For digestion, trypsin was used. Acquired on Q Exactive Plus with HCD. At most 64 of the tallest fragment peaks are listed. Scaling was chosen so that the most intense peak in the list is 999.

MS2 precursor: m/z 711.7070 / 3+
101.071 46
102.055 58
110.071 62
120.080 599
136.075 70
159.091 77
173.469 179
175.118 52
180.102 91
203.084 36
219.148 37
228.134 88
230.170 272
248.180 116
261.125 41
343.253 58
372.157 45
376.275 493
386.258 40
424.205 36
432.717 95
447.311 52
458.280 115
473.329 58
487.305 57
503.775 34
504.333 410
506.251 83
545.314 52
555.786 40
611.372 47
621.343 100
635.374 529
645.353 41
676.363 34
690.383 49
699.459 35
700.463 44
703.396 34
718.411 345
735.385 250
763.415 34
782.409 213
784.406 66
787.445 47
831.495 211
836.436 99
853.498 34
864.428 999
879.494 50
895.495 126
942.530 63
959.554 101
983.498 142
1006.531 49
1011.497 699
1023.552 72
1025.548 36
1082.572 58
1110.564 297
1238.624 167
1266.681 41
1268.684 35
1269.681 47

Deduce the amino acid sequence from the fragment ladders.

A precursor at m/z 711.7070 with charge 3+ means a neutral mass of 2132.099 Da.

y series, read from the C-terminus, beginning at water plus a proton (19.018):
y1 376.275: +357.257 = K(+229.16)
y2 504.333: +128.058 = Q
y3 635.374: +131.041 = M
y4 782.409: +147.035 = M(+15.99)
y5 895.495: +113.086 = L/I
y6 1023.552: +128.057 = Q
y8 1269.681: +246.129 = a mass that would fit F + V
From: last y ion; to: whole peptide (MH+); difference: 863.43 = a gap, not read here

b series (read from the N-terminus; start 1.007, a proton):
b1 343.253: +342.246 = L/I with the terminal +229.16
b2 458.280: +115.027 = D
b3 621.343: +163.063 = Y
b4 735.385: +114.042 = N
b5 864.428: +129.043 = E
b6 1011.497: +147.069 = F
b7 1110.564: +99.067 = V
b8 1238.624: +128.060 = Q

The matching sequence is [TMT6plex]-IDYNEFVQLM[Oxidation]MQK[TMT6plex], which has a calculated mass of 2132.105 Da. Telling L from I takes more than these masses.

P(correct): 0.99
Peak identities: {"864.428": "b5+", "1011.497": "b6+", "120.080": "immonium F", "635.374": "y3+", "376.275": "y1+", "504.333": "y2+", "718.411": "y4-CH4SO+", "1110.564": "b7+", "230.170": "cleaved tag", "735.385": "b4+", "782.409": "y4+", "831.495": "y5-CH4SO+", "1238.624": "b8+", "983.498": "a6+", "895.495": "y5+", "458.280": "b2+", "959.554": "y6-CH4SO+", "621.343": "b3+", "836.436": "a5+", "228.134": "int VQ", "1023.552": "y6+", "136.075": "immonium Y", "102.055": "immonium E", "343.253": "b1+", "1082.572": "a7+", "487.305": "y2-NH3+", "1006.531": "y6-NH3+", "1269.681": "y8+", "101.071": "immonium Q", "261.125": "int LM[Oxidation]"}